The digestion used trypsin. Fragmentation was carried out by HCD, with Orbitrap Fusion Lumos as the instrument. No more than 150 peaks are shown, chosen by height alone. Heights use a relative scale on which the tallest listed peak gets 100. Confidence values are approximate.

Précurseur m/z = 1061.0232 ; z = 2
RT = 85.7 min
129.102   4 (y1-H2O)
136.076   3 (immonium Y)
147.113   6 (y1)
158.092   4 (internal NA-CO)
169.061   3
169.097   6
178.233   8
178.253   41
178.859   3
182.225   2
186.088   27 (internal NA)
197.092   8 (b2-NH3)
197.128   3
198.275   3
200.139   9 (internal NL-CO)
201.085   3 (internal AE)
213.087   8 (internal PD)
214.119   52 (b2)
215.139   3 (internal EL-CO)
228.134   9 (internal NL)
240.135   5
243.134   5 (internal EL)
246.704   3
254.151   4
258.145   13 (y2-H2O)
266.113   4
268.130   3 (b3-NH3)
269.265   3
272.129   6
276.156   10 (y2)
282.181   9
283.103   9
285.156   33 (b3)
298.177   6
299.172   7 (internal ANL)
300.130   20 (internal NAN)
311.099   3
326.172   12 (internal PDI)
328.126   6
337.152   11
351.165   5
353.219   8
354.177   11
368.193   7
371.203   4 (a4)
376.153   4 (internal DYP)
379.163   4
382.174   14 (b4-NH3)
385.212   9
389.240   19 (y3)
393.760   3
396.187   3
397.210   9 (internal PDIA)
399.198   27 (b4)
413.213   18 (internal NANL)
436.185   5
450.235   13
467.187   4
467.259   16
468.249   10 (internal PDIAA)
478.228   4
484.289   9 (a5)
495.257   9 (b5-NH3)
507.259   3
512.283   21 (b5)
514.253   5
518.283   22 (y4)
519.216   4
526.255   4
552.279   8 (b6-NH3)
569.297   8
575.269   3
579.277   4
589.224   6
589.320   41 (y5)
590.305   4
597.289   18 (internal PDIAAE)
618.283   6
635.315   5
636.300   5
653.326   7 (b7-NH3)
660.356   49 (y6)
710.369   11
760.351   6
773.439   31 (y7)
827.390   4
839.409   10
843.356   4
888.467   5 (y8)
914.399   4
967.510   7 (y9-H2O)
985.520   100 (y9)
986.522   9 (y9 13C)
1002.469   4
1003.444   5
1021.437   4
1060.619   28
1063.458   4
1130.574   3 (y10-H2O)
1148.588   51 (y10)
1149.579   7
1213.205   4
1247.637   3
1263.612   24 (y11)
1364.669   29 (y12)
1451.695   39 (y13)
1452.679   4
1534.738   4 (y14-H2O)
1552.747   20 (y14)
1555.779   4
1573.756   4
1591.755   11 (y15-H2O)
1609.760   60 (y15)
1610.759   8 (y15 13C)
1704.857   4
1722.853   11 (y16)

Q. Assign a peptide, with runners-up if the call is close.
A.
* VNANLGTSTDYPDIAAELEK, 99%

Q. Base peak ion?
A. You are looking at y9 at m/z 985.520, which corresponds to the last 9 residues (PDIAAELEK), charge 1+.

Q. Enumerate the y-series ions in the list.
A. y1, y2, y3, y4, y5, y6, y7, y8, y9, y10, y11, y12, y13, y14, y15 and y16.

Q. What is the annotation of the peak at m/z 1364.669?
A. That peak, m/z 1364.669, is y12: the last 12 residues (TDYPDIAAELEK), charge 1+.

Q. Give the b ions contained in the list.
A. b2, b3, b4 and b5.